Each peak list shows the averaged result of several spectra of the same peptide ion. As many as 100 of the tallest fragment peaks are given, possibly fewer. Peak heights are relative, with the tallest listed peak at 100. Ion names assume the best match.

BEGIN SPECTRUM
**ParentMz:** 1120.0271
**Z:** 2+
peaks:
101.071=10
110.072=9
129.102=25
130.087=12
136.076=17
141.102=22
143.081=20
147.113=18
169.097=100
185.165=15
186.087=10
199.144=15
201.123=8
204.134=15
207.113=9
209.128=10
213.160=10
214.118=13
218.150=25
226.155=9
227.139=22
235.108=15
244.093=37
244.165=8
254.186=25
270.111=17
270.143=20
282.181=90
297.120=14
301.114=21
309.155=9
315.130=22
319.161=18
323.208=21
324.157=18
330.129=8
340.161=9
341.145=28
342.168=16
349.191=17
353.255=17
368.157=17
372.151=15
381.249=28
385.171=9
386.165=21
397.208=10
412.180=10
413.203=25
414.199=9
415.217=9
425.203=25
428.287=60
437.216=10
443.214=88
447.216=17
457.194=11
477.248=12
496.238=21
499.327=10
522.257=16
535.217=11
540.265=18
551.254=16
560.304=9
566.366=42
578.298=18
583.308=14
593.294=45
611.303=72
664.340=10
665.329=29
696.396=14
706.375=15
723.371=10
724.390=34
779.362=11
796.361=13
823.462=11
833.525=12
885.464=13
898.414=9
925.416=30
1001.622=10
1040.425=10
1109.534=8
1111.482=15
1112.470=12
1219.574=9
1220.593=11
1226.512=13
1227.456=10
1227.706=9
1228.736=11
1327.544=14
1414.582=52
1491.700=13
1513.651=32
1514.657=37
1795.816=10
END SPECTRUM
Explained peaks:
147.11  y1
218.15  y2
349.19  y3
477.25  y4
578.30  y5
665.33  y6
796.36  y7
925.42  y8
1040.43  y9
1111.48  y10
1226.51  y11
1327.54  y12
1414.58  y13
1513.65  y14
129.10  y1-H2O
130.09  y1-NH3
201.12  y2-NH3
101.07  imm(Q)
1112.47  y10 13C
1514.66  y14 13C
Peptide: L(+14.02)TDTPAIVSTDADEMSTQMAK [very strong, 99%]
Molecular formula: C92H155N23O37S2 | Theoretical neutral mass: 2238.0396 Da | Source protein: Chaperone protein HtpG (htpG, P0A6Z3) | Protein positions: 532-552 | Order not fixed by the main ion series: L1-I7

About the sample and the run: The analysed material came from Escherichia coli. Fragmentation: HCD.